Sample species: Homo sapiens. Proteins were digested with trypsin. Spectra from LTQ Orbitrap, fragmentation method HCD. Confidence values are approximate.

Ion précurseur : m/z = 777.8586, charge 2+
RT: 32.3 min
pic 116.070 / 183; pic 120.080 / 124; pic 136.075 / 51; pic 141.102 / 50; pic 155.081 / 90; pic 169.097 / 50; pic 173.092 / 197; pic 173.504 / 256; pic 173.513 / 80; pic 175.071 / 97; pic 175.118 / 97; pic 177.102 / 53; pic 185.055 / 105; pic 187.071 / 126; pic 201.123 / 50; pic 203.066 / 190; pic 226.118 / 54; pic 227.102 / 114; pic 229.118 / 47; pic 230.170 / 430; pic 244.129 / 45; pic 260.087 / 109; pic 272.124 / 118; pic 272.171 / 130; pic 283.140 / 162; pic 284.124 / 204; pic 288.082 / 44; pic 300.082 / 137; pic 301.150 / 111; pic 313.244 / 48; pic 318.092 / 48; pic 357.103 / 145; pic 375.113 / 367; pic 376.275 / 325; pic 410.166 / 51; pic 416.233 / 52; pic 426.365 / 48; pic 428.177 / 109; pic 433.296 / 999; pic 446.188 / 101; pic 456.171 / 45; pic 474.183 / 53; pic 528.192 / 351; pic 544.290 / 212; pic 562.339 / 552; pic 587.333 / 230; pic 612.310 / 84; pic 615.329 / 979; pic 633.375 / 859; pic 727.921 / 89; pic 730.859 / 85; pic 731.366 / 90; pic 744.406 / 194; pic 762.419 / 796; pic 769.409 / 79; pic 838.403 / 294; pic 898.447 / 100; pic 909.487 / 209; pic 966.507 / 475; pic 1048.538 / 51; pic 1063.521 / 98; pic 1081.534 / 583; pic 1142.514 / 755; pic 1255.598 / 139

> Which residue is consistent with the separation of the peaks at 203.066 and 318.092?
The distance between the peaks is 115.026, which fits the residue mass of aspartate (D), 115.027.

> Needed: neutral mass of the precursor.
Using (m/z − 1.00728) × 2, the mass is 1553.703 Da.

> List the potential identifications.
1. DSDGVDGFEAEGK(tmt) 0.99

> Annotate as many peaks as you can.
120.080 (Imm-F), 175.071 (a2), 185.055 (b2-H2O), 187.071 (int EG), 203.066 (b2), 230.170 (tag ion), 260.087 (int SDG), 272.124 (int DGV), 300.082 (b3-H2O), 318.092 (b3), 357.103 (b4-H2O), 375.113 (b4), 376.275 (y1), 433.296 (y2), 446.188 (a5), 456.171 (b5-H2O), 474.183 (b5), 562.339 (y3), 633.375 (y4), 744.406 (y5-H2O), 762.419 (y5), 909.487 (y6), 966.507 (y7), 1063.521 (y8-H2O), 1081.534 (y8)

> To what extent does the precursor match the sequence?
Calc. m/z 777.8597, error -1.4 ppm.

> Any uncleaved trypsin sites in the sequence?
Count: 0.

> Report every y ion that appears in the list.
y1, y2, y3, y4, y5, y6, y7 and y8.

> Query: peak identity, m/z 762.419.
The annotation at m/z 762.419 is y5, which stands for the last 5 residues (EAEGK), charge 1+.